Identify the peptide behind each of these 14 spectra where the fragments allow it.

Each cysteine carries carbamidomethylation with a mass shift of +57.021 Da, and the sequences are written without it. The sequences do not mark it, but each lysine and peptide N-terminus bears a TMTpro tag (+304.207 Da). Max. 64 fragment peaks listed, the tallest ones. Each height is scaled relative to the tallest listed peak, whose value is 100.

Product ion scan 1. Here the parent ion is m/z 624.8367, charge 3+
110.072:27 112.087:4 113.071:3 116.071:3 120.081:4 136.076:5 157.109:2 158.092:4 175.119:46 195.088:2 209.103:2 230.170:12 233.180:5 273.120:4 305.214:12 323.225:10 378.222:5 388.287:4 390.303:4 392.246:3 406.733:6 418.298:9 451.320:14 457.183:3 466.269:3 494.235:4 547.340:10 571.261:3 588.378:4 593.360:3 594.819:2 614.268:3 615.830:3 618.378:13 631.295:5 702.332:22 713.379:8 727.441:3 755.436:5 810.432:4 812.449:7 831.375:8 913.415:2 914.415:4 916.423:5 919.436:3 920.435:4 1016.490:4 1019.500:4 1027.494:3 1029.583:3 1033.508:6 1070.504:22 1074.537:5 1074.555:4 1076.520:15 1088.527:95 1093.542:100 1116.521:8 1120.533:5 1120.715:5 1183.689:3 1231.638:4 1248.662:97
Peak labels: -
Candidates, best first: none found

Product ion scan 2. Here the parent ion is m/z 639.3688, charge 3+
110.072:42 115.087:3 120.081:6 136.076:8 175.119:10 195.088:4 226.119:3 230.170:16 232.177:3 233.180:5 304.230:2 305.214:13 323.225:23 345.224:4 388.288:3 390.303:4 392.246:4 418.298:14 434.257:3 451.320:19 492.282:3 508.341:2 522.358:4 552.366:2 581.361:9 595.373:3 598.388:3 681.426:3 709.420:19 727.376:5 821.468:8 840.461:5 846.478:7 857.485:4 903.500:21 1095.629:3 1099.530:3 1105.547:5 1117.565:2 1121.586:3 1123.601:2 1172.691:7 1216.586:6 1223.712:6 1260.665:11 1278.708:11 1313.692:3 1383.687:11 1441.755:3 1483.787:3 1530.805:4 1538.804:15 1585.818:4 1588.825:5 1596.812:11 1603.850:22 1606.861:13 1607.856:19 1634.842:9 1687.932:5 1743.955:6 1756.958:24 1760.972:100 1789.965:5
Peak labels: [(451.320, "y1 +K"), (508.341, "y2 +G"), (595.373, "y3 +S"), (821.468, "y5 +PE"), (392.246, "b1 +S"), (727.376, "b4 +FMG"), (840.461, "b5 +L"), (1095.629, "b7 +VR"), (1172.691, "y8-NH3"), (120.081, "imm. F"), (305.214, "whole tag")]
Candidates, best first:
- SFMGLVRPESGK: fairly high
Formula: C73[13C]14H144N18[15N]4O23S; Monoisotopic mass: 1915.0846 Da; Share of listed intensity explained: 12%; Bonds covered: 7 of 11; Protein match: Microtubule-actin cross-linking factor 1 isoform X1 (MACF1, A0A9F2QZF6); Species: Python bivittatus; Order not fixed by the main ion series: F2-G4, V6-R7, P8-E9

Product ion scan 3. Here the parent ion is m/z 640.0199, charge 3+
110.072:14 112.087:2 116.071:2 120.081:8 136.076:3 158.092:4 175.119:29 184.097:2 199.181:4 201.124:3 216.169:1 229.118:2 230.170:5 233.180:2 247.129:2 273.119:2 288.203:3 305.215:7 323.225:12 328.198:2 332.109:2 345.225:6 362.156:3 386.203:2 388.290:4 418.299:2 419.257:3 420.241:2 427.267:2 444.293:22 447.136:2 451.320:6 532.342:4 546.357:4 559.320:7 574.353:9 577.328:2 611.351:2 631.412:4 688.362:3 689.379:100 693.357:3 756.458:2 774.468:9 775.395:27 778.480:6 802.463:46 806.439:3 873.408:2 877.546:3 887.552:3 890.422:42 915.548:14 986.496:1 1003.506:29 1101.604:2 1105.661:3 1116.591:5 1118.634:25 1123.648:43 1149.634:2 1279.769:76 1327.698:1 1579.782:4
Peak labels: -
Candidates, best first: no peptide assigned

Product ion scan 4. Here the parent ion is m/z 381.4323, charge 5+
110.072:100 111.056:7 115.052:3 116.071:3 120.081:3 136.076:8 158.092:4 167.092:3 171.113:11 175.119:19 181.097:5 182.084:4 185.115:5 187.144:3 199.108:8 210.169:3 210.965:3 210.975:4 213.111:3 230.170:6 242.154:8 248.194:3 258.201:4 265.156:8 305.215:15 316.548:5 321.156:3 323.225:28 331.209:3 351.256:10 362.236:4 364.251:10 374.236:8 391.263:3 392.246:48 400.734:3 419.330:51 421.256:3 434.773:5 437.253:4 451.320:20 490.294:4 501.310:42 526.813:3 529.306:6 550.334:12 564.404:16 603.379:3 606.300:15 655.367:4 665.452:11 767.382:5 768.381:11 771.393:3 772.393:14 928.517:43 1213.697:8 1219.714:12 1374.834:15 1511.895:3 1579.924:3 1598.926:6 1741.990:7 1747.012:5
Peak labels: -
Candidates, best first: none found

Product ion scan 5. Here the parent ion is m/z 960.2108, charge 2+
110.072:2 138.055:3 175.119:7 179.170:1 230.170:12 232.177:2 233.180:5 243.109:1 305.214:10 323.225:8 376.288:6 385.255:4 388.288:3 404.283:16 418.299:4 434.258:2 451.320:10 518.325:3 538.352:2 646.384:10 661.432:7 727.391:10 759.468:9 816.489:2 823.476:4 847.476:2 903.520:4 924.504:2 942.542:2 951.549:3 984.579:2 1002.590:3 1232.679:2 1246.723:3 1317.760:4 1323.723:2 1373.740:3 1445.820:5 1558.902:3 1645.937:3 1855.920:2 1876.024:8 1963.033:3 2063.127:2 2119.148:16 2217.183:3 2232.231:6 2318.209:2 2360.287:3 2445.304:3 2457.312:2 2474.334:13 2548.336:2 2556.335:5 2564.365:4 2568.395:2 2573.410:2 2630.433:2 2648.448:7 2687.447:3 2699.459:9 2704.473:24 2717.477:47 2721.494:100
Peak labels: -
Candidates, best first: none found

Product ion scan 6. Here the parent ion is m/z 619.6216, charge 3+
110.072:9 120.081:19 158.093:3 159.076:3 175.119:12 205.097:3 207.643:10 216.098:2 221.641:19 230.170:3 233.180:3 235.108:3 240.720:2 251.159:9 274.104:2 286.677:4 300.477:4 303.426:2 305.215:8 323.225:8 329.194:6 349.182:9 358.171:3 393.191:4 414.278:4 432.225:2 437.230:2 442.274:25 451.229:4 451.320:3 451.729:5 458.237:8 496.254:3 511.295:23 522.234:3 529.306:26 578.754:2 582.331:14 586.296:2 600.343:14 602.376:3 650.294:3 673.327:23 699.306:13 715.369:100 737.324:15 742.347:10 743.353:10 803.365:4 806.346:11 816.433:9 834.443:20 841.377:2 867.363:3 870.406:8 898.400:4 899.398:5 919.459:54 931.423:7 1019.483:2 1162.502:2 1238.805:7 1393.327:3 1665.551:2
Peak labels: -
Candidates, best first: none found

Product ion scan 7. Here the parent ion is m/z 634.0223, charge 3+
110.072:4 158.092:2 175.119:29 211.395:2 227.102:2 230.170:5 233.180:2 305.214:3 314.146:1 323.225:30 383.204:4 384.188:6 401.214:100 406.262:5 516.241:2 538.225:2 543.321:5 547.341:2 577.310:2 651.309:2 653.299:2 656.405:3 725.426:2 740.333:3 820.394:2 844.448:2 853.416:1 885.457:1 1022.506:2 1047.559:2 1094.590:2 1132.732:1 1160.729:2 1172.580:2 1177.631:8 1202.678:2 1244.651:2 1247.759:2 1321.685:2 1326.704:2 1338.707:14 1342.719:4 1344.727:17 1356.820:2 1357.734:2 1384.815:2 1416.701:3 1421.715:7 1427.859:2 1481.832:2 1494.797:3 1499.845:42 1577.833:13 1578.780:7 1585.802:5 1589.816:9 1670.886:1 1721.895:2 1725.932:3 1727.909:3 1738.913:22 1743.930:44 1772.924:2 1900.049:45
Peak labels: -
Candidates, best first: no confident match

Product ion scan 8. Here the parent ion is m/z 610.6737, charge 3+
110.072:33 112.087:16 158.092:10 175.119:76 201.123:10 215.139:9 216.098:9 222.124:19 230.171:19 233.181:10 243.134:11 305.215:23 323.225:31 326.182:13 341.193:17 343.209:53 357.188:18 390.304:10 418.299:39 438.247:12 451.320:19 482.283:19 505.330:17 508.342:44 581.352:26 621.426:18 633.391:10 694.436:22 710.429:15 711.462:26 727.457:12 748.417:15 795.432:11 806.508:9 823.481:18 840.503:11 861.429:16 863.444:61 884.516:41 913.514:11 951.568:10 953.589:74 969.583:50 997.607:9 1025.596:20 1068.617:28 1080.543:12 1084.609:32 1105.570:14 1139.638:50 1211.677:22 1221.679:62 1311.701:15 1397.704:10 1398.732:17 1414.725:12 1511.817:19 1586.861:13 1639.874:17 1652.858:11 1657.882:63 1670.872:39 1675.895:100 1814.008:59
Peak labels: -
Candidates, best first: unknown

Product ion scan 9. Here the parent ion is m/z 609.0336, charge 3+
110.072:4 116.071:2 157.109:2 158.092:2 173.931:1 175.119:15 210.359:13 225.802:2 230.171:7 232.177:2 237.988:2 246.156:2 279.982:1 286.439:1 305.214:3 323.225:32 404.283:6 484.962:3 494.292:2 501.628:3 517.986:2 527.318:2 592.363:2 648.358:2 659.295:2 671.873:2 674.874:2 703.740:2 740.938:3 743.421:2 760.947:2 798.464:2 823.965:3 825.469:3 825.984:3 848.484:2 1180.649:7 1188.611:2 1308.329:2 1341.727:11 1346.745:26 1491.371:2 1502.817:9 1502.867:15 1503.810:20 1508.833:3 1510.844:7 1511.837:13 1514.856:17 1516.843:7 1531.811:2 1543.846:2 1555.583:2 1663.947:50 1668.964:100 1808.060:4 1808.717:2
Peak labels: -
Candidates, best first: no reliable match

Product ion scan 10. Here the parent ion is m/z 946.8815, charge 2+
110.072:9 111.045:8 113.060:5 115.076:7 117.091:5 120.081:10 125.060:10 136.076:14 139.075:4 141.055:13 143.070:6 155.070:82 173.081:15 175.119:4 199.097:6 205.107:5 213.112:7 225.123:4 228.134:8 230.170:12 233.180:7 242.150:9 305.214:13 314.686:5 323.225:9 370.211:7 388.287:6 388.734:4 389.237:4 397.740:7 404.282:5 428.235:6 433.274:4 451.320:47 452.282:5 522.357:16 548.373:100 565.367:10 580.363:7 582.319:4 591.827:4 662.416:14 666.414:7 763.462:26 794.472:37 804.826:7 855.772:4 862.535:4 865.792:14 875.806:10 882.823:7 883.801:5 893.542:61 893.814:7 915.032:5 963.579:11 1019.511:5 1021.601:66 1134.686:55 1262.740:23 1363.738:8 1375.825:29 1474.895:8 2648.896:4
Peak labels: -
Candidates, best first: unassigned

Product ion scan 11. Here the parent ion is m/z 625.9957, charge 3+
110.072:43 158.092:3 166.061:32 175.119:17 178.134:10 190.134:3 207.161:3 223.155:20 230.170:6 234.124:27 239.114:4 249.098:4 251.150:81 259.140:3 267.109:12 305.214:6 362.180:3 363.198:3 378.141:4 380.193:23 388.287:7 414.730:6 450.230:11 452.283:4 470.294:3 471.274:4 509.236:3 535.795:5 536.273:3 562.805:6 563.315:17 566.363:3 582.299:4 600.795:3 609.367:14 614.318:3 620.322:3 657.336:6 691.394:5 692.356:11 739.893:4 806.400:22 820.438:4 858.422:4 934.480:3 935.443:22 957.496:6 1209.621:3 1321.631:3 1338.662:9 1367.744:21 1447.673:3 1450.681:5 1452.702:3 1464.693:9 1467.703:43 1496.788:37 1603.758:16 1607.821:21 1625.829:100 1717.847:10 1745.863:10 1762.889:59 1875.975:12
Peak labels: -
Candidates, best first: none found

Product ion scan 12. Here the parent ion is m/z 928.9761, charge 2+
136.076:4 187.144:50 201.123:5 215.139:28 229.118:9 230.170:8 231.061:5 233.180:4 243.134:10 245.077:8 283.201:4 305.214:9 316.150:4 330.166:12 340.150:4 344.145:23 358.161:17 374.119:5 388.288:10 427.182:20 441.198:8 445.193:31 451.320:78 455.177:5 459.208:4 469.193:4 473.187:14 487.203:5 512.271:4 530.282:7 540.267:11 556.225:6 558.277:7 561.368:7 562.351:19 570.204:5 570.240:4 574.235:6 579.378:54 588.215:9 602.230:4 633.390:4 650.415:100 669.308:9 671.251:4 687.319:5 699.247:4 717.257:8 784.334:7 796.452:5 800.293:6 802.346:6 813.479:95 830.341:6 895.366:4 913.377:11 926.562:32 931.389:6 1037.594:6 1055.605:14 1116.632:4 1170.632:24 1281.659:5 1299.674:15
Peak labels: -
Candidates, best first: no reliable match

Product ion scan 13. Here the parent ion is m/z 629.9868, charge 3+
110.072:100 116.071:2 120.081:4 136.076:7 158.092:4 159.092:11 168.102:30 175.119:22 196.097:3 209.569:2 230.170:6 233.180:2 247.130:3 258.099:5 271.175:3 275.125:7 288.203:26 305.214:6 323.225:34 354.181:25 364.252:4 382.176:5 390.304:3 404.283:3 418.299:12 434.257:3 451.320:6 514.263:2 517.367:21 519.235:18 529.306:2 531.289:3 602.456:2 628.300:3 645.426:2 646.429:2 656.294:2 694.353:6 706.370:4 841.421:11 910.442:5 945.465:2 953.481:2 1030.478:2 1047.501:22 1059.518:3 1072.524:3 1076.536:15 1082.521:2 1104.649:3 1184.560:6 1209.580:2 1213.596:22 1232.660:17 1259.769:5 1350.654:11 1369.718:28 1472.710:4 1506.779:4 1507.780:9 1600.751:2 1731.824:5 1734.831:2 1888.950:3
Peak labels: -
Candidates, best first: not identified

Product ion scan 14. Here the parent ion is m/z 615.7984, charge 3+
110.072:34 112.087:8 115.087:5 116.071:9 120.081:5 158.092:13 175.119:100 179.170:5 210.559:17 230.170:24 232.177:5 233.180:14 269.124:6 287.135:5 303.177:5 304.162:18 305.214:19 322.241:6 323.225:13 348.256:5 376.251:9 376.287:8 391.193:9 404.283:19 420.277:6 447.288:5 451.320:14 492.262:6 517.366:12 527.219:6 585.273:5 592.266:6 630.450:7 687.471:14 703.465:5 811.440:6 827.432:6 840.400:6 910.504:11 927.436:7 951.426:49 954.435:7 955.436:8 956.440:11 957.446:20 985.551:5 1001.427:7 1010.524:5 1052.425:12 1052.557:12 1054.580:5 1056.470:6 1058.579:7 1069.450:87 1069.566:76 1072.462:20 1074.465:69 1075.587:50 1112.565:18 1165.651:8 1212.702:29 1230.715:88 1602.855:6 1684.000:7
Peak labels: -
Candidates, best first: no confident match

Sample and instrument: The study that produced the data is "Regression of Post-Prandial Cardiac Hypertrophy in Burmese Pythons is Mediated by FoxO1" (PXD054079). Sampled organism(s): Python bivittatus. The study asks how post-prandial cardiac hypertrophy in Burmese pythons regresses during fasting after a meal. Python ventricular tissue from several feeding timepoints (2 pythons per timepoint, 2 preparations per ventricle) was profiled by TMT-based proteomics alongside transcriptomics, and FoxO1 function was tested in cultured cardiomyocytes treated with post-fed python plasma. Proteins were cut into peptides with trypsin. The instrument was Q Exactive HF-X. These are deconvoluted peaks, so an ion of higher charge, the precursor included, can appear at its 1+ m/z.